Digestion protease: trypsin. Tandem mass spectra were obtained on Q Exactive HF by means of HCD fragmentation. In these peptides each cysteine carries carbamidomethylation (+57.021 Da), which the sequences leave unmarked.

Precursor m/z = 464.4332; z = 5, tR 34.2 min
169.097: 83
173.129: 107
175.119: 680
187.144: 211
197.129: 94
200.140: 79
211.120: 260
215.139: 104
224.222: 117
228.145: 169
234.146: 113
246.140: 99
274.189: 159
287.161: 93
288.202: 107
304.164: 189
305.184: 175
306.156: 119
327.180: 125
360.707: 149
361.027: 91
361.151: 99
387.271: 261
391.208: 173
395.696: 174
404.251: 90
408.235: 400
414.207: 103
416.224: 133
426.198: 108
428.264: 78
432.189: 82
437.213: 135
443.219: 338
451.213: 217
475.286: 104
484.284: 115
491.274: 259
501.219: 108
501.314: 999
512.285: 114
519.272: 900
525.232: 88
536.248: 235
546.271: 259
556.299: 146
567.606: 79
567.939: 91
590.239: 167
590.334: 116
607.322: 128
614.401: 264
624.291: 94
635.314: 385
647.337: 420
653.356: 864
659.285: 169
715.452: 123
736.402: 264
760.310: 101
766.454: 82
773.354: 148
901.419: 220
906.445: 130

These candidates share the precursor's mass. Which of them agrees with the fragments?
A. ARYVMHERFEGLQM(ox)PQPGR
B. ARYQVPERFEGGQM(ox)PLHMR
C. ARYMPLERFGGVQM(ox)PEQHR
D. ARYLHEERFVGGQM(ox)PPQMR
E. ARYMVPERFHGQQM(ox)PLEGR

Pick B, ARYQVPERFEGGQM(ox)PLHMR.

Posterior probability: 0.99
Marked peaks: 175.119 [y1+]; 211.120 [b2-NH3+]; 228.145 [b2+]; 306.156 [y2+]; 327.180 [y5++]; 391.208 [b3+]; 414.207 [b7-NH3++]; 426.198 [y3-NH3+]; 443.219 [y3+]; 491.274 [a4+]; 519.272 [b4+]; 556.299 [y4+]; 567.606 [y14+++]; 567.939 [y14+++ isotope]; 653.356 [y5+]